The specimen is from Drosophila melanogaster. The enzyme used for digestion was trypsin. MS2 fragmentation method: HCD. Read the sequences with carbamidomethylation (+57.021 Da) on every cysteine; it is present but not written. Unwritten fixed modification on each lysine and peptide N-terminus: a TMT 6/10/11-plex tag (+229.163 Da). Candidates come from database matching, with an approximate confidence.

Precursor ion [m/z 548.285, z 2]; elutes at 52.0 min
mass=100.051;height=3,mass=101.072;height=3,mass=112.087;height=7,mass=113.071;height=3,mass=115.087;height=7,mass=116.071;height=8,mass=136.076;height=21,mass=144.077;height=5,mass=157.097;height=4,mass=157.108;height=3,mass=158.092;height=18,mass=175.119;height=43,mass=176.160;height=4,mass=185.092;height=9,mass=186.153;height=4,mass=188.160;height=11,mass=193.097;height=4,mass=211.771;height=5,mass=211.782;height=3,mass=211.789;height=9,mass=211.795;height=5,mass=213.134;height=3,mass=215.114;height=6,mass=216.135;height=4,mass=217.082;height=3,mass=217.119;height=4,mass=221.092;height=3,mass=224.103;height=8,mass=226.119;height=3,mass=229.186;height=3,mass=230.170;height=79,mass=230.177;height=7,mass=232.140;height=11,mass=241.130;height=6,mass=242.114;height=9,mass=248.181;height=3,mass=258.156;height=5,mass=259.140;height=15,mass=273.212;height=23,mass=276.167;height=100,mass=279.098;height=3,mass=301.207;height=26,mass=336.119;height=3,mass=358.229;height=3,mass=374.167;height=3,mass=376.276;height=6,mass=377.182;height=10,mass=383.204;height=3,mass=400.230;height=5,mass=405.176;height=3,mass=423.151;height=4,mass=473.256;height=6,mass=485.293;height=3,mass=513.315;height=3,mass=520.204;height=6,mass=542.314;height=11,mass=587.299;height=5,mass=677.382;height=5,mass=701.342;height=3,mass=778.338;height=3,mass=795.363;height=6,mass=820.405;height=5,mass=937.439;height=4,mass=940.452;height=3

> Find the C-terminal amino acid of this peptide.
R, that is, arginine.

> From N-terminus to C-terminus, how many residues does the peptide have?
Peptide length = 8 residues.

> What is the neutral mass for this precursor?
1094.555 Da [(m/z − 1.00728) × 2].

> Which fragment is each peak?
y1 (175.119); y2 (276.167); y7 (795.363); b1 (301.207); b3 (485.293); b4 (542.314); b6 (820.405); y1-H2O (157.108); y1-NH3 (158.092); y2-H2O (258.156); y2-NH3 (259.140); y3-NH3 (374.167); y7-NH3 (778.338); a1 (273.212); int PS-CO (157.097); int PS (185.092); int GY-CO (193.097); int DT (217.082); int GY (221.092); int PSG-H2O (224.103); int PSG (242.114); int YD (279.098); int GYD (336.119); int PSGY (405.176); int SGYD (423.151); int PSGYD (520.204); R-NH3 immonium (112.087); Y immonium (136.076); tag ion (230.170)

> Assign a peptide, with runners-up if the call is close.
APSGYDTR (0.99)

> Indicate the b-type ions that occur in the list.
b1, b3, b4 and b6.

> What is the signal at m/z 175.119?
mz=175.119; ion=y1; description=the last residue (R), charge 1+

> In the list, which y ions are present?
y1, y2 and y7.